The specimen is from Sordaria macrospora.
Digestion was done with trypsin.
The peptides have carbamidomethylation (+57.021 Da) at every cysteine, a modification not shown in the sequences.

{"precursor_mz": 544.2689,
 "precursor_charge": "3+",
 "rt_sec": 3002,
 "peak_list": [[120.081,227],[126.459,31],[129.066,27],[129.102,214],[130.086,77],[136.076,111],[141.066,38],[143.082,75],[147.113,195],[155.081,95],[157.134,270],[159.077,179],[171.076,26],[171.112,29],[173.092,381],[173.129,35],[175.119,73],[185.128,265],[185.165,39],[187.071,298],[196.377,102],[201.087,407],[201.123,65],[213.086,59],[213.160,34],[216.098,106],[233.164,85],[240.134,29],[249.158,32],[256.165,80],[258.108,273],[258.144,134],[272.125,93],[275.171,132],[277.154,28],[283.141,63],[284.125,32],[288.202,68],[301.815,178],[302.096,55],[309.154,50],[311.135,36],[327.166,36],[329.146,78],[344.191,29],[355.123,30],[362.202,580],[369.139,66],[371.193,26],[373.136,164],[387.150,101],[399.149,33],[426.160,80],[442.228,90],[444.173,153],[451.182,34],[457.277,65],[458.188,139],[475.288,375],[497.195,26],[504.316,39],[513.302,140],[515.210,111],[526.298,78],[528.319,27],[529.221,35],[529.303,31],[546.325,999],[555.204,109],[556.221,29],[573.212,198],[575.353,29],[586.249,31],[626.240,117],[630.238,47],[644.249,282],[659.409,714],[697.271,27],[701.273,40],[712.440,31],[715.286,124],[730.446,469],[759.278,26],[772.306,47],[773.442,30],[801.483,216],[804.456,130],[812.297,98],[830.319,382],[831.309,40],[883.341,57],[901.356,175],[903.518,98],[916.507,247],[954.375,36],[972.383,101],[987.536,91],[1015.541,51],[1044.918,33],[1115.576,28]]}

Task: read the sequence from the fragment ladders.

The 3+ precursor ion, m/z 544.2689, has neutral mass 1629.785 Da.

The y ions, taken from the C-terminus, build up from water plus a proton (19.018):
y1 147.113: +128.095 = K
y2 275.171: +128.058 = Q
y3 362.202: +87.031 = S
y4 475.288: +113.086 = L/I
y5 546.325: +71.037 = A
y6 659.409: +113.084 = L/I
y7 730.446: +71.037 = A
y8 801.483: +71.037 = A
y9 916.507: +115.024 = D
y10 987.536: +71.029 = A
Whole peptide (MH+) minus the last y ion: 643.26 = a gap (residues unknown)

b series, N-terminal residue first, counted from a proton (1.007):
b2 201.087: +200.080 = a gap that fits A + E (order open)
b3 272.125: +71.038 = A
b4 387.150: +115.025 = D
b5 458.188: +71.038 = A
b6 573.212: +115.024 = D
b7 644.249: +71.037 = A
b8 715.286: +71.037 = A
b9 830.319: +115.033 = D
b10 901.356: +71.037 = A
b11 972.383: +71.027 = A

Putting the steps together: (200.080 Da)ADADAADAALALSQK. This is not a full sequence. L is written for L/I.

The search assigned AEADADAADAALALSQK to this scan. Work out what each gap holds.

AE weighs 200.080, for the gap of 200.080.
The whole peptide comes to 1629.785 Da, against 1629.785 measured.

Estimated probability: 0.99
Peak identities:
y1+ 147.113
y2+ 275.171
y3+ 362.202
y4+ 475.288
y5+ 546.325
y6+ 659.409
y7+ 730.446
y8+ 801.483
y9+ 916.507
y10+ 987.536
b2+ 201.087
b3+ 272.125
b4+ 387.150
b5+ 458.188
b6+ 573.212
b7+ 644.249
b8+ 715.286
b9+ 830.319
b10+ 901.356
b11+ 972.383
y1-H2O+ 129.102
y1-NH3+ 130.086
y2-NH3+ 258.144
y3-H2O+ 344.191
y4-H2O+ 457.277
y5-H2O+ 528.319
y5-NH3+ 529.303
y7-H2O+ 712.440
b4-H2O+ 369.139
b6-H2O+ 555.204
b7-H2O+ 626.240
b8-H2O+ 697.271
b9-H2O+ 812.297
b10-H2O+ 883.341
b11-H2O+ 954.375
a2+ 173.092
AA internal 143.082
AD-CO internal 159.077
LS-CO internal 173.129
AD internal 187.071
LS internal 201.123
SQ internal 216.098
AAL internal 256.165
ADA internal 258.108
DAD internal 302.096
ADAA internal 329.146
DAAL internal 371.193
ADAD internal 373.136
Probably co-isolated: AIVTQAPFLK, charge 2, m/z 544.33; its peaks: b2+ 185.128, y4+ 504.316, b5+ 513.302, y5+ 575.353, y7+ 804.456